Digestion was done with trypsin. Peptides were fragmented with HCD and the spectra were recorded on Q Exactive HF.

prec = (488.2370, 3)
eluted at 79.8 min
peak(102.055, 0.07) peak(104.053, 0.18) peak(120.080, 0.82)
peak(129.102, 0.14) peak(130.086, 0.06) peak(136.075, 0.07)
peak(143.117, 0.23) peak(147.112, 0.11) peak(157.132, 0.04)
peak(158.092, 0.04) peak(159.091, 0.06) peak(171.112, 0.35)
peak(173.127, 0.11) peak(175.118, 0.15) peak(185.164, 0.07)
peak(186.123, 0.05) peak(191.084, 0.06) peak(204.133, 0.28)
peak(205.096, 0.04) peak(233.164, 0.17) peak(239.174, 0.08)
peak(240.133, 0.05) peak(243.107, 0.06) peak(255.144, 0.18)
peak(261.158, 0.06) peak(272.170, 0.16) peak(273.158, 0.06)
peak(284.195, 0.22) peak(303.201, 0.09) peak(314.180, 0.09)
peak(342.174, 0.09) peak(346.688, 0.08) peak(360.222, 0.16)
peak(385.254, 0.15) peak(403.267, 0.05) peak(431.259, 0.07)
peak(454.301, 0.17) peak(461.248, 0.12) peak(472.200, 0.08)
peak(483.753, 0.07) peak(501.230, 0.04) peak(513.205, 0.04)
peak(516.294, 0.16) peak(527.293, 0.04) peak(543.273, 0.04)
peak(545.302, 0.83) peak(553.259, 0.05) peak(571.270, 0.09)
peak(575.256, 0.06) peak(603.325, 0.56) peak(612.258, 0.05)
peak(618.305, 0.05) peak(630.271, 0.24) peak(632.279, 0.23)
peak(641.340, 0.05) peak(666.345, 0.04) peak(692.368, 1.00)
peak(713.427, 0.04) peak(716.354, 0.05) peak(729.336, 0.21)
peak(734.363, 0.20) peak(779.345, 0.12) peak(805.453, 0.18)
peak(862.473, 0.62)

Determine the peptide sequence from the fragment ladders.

The precursor's neutral mass is 1461.689 Da, given m/z 488.2370 and charge 3+.

y series (read from the C-terminus; start 19.018, water plus a proton):
y1 175.118: +156.100 = R
y2 272.170: +97.052 = P
y3 385.254: +113.084 = L/I
y4 516.294: +131.040 = M
y5 603.325: +87.031 = S
y6 734.363: +131.038 = M
Delta mass, final y ion to intact peptide (MH+): 728.33 = unidentified residues

b ladder from the N-terminus, baseline proton = 1.007:
b? 501.230: +500.223 = unidentified residues
b? 630.271: +129.041 = E
b? 729.336: +99.065 = V

Reading, N- to C-terminus: [500.223 Da]EVMSMLPR (unresolved stretches are given as masses). Leu and Ile weigh the same, so both are written L.

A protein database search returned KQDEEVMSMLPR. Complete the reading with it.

500.223: KQDE, 500.223 by calculation
Its calculated mass is 1461.696 Da, and the precursor gives 1461.689.

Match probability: 0.99
Interpreted peaks: 175.12 [y1+]; 272.17 [y2+]; 385.25 [y3+]; 516.29 [y4+]; 603.33 [y5+]; 734.36 [y6+]; 501.23 [b4+]; 630.27 [b5+]; 729.34 [b6+]; 158.09 [y1-NH3+]; 255.14 [y2-NH3+]; 716.35 [y6-H2O+]; 240.13 [b2-NH3+]; 120.08 [b2-H2O++]; 612.26 [b5-H2O+]; 102.06 [immonium E]; 104.05 [immonium M]